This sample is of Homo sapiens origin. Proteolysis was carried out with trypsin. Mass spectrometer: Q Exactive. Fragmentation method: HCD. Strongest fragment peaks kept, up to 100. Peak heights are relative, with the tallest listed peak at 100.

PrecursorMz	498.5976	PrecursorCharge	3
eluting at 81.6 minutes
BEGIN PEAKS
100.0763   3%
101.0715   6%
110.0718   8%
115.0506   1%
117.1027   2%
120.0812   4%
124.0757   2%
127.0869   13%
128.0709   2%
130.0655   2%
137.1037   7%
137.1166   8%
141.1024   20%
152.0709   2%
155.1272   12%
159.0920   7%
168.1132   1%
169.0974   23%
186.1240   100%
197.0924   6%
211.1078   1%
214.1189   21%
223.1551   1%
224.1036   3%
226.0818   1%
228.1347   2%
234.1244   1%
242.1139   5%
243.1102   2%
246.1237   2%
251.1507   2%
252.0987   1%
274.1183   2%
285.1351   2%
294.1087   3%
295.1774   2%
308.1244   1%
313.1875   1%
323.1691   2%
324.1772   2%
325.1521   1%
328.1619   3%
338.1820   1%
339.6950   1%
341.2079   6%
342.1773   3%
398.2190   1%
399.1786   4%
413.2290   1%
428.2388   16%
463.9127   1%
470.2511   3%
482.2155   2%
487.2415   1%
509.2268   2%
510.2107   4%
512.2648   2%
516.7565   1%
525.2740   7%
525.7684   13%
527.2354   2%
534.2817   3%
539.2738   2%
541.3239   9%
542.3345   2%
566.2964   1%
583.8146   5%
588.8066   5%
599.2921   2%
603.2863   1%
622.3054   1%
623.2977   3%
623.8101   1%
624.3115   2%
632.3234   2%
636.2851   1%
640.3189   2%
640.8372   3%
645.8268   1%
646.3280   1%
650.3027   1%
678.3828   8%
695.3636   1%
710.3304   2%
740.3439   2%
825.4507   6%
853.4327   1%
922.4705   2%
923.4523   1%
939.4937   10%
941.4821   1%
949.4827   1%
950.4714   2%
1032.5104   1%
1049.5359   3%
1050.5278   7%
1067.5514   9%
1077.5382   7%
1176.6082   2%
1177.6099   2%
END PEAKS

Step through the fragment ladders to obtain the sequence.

A neutral mass of 1492.771 Da follows from the precursor at m/z 498.5976 with charge 3+.

y ladder as read from the C-terminus, with water plus a proton (19.018) as the base:
y1 155.1272: +136.1094 = K(+8.01)
y2 341.2079: +186.0807 = W
y3 428.2388: +87.0309 = S
y4 541.3239: +113.0851 = L/I
y5 678.3828: +137.0589 = H
y6 825.4507: +147.0679 = F
y7 939.4937: +114.0430 = N
y8 1067.5514: +128.0577 = Q
Interval from the last y ion to the full peptide (MH+): 426.23 = a gap of unknown composition

b series (read from the N-terminus; start 1.007, a proton):
b2 214.1189: +213.1116 = a mass that would fit G + R, or N + V
b3 328.1619: +114.0430 = N

From b 328.1619, y 1067.5514 and the neutral mass: 99.07 = V

The steps fix (213.1116 Da)NVQNFHLSWK[+8.0142], where a mass stands for residues that they leave open. L is written for L/I.

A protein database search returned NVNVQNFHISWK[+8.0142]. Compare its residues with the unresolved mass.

213.1116 = NV (calculated 213.111)
Peptide mass: 1492.767 Da (calculated).

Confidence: confident, 99%
Assigned peaks: y1 (155.1272); y2 (341.2079); y3 (428.2388); y4 (541.3239); y5 (678.3828); y5++ (339.6950); y6 (825.4507); y6++ (413.2290); y7 (939.4937); y7++ (470.2511); y8 (1067.5514); y8++ (534.2817); y9++ (583.8146); y10++ (640.8372); b2 (214.1189); b3 (328.1619); y1-H2O (137.1166); y2-NH3 (324.1772); y7-NH3 (922.4705); y8-NH3 (1050.5278); y8-H2O++ (525.2740); y8-NH3++ (525.7684); y10-NH3++ (632.3234); b2-NH3 (197.0924); a2 (186.1240); HI-CO internal (223.1551); VQ internal (228.1347); QN internal (243.1102); SW-CO internal (246.1237); HI internal (251.1507); SW internal (274.1183); FH internal (285.1351); VNV internal (313.1875); HIS internal (338.1820); NVQ internal (342.1773); FHI internal (398.2190); NFH internal (399.1786); NFHI internal (512.2648); QNFH internal (527.2354); immonium Q (101.0715); immonium H (110.0718); immonium F (120.0812); immonium W (159.0920)